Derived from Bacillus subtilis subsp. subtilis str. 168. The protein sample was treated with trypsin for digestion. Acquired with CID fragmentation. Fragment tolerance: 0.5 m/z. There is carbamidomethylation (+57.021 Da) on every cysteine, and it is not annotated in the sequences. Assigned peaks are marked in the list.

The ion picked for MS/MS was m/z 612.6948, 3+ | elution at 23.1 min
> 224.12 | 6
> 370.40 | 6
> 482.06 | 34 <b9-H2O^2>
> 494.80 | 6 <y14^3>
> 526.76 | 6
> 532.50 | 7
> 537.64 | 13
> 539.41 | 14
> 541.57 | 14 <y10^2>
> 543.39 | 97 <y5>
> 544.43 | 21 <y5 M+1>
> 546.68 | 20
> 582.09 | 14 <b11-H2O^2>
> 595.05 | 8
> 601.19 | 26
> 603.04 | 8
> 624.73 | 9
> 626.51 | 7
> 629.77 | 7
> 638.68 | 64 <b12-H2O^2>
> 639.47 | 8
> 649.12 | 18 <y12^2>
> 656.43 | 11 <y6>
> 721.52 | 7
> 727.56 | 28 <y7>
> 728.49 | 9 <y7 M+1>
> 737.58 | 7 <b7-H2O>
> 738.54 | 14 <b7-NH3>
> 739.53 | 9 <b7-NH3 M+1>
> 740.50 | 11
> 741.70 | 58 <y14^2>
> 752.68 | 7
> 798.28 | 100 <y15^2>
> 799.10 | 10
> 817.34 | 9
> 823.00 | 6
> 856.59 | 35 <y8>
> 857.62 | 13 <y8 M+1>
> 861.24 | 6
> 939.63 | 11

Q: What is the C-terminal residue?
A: That is arginine (R).

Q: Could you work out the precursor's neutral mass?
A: 1835.063 Da, found by subtracting 1.00728 from the m/z and multiplying the difference by 3.

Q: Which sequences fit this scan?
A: QLIGKTNPKEALPGTIR
Conf.: 0.99

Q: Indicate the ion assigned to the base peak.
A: m/z 798.28 is identified as y15^2, representing the last 15 residues (IGKTNPKEALPGTIR), charge 2+.

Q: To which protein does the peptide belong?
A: Nucleoside diphosphate kinase (ndk, P31103), residues 87 to 103.

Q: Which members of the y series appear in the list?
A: y5, y6, y7, y8, y10, y12, y14 and y15.